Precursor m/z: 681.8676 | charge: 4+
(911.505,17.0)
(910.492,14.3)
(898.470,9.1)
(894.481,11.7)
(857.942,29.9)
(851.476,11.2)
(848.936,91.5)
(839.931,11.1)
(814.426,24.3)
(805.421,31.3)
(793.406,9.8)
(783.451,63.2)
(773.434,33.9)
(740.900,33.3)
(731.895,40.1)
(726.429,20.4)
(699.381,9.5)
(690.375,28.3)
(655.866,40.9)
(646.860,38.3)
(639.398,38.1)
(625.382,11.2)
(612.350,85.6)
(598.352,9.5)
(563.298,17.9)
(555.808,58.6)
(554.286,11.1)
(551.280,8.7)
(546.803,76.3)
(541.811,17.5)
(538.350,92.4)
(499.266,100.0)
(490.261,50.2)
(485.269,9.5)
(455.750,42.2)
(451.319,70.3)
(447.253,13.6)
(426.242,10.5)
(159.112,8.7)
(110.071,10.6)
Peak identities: 451.319 = y1, 538.350 = y2, 639.398 = y3, 726.429 = y4, 783.451 = y5, 911.505 = y6, 563.298 = b2, 773.434 = b4, 910.492 = b5, 455.750 = b5^2, 499.266 = b6^2, 555.808 = b7^2, 612.350 = b8^2, 655.866 = b9^2, 699.381 = b10^2, 814.426 = b12^2, 857.942 = b13^2, 894.481 = y6-NH3, 447.253 = y6-H2O^2, 490.261 = b6-H2O^2, 546.803 = b7-H2O^2, 646.860 = b9-H2O^2, 690.375 = b10-H2O^2, 740.900 = b11-H2O^2, 805.421 = b12-H2O^2, 848.936 = b13-H2O^2, 898.470 = b14-H2O^2, 110.071 = imm. H
Proposed sequence: (+304.21)-EEPLHSIISSTESVQGSTSK(+304.21)
Probability correct: 99%
Mods: a TMTpro tag on the N-terminus and a TMTpro tag on K20
Molecular formula: C104[13C]14H196N26[15N]4O42
Precursor mass error: -2.3 ppm
Cleavages seen: 16 of 19
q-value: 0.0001
Species: Homo sapiens
Order taken from the database: E1-E2, P3-L4, T11-E12

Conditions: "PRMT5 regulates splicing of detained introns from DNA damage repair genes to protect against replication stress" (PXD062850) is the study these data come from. The sample was prepared from Homo sapiens. Urea lysis, reduction and alkylation, chloroform-methanol precipitation, LysC/trypsin digestion, TMT labelling, basic pH reversed-phase fractionation (96 concatenated to 24, 12 analysed), LC-MS/MS on Orbitrap Eclipse. Recorded for this sample: material: Merkel cell carcinoma cells. The digestion used trypsin. Measured on Orbitrap Eclipse (HCD).